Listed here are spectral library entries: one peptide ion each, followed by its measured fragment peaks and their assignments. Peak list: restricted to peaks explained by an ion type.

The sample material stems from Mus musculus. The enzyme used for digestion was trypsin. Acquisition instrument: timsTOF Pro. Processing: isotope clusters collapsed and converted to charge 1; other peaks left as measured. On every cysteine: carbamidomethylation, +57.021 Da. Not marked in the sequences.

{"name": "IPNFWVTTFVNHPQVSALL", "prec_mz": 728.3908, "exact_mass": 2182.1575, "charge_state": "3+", "mz_values": [359.17,472.25,545.25,630.34,644.32,658.34,757.40,841.43,941.49,959.50,1088.56,1780.91,1849.94,1867.95,1920.97,1938.98,2052.06], "intensity_values": [3,11,6,8,8,15,14,7,3,3,6,30,23,26,50,100,30], "annotation": ["int. PNF","b(4)","int. PNFW","a(5)","int. PNFWV","b(5)","b(6)","b(14)++","b(8)-H2O","b(8)","b(9)-H2O","b(15)","b(16)-H2O","b(16)","b(17)-H2O","b(17)","b(18)"]}
Conf.: 0.99